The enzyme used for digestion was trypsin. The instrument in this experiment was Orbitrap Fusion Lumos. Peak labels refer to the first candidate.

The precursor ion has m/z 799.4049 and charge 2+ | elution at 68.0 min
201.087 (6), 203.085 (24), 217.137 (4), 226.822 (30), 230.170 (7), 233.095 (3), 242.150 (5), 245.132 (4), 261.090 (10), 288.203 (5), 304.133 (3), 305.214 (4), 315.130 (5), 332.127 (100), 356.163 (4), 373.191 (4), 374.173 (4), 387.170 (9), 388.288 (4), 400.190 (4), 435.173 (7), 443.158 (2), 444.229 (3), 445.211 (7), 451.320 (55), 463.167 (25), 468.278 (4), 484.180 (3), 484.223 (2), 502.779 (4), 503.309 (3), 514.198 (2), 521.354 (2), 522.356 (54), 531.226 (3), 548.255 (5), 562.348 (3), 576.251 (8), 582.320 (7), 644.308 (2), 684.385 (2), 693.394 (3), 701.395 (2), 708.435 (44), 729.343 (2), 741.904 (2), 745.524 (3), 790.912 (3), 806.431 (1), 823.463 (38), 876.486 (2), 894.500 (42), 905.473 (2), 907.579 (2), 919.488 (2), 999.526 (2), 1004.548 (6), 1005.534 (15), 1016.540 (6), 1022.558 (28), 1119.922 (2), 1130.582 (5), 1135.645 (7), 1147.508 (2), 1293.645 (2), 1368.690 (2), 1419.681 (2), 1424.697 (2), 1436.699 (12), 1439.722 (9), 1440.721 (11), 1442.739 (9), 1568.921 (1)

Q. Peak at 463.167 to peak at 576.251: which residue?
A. The interval measures 113.084 and matches leucine or isoleucine (L/I), residue mass 113.084.

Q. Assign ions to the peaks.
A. 201.087 is int AE | 203.085 is b2+ | 217.137 is int MI-CO | 233.095 is int EM-CO | 242.150 is int IQ | 245.132 is int MI | 261.090 is int EM | 304.133 is a3+ | 305.214 is whole tag | 315.130 is int QAD | 332.127 is b3+ | 356.163 is int EMI-H2O | 373.191 is int MIQ | 374.173 is int EMI | 435.173 is a4+ | 444.229 is int MIQA | 445.211 is int AEMI | 451.320 is y1+ | 463.167 is b4+ | 502.779 is y6-H2O++ | 522.356 is y2+ | 548.255 is a5+ | 576.251 is b5+ | 708.435 is y3+ | 806.431 is y4-NH3+ | 823.463 is y4+ | 876.486 is y5-H2O+ | 894.500 is y5+ | 1004.548 is y6-H2O+ | 1005.534 is y6-NH3+ | 1022.558 is y6+ | 1135.645 is y7+

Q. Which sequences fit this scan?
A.
#1 MAEMIQADWAK(tmtpro): firm

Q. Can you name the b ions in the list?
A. b2, b3, b4 and b5.

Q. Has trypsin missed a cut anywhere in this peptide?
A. No missed cleavages.

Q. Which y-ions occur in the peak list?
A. y1, y2, y3, y4, y5, y6 and y7.